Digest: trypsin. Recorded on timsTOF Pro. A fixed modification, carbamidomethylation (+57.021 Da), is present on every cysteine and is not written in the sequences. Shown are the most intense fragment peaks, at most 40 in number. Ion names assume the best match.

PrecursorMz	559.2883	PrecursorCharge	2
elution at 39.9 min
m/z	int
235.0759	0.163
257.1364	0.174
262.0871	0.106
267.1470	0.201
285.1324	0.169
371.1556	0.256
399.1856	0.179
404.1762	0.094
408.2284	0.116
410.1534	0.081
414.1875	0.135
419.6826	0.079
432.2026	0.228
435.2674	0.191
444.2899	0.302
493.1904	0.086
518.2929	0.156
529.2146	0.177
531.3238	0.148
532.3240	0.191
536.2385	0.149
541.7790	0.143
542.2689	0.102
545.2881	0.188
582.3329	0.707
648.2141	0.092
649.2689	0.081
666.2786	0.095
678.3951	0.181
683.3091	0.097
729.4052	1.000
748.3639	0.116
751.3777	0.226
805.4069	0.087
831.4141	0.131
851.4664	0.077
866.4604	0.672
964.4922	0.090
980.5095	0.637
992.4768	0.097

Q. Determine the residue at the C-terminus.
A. Arginine [R].

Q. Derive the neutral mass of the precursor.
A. By the relation M = (m/z − 1.00728) × 2, M is 1116.562 Da.

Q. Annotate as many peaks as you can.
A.
435.2674,y3 +IFR
582.3329,y4 +F
729.4052,y5 +F
866.4604,y6 +H
980.5095,y7 +N
536.2385,b4
683.3091,b5 +F
371.1556,b3-H2O
666.2786,b5-NH3
257.1364,HF-CO internal
285.1324,HF internal
408.2284,FFI internal
432.2026,HFF internal
545.2881,HFFI internal

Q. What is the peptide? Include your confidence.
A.
#1 HNHFFIFR 99%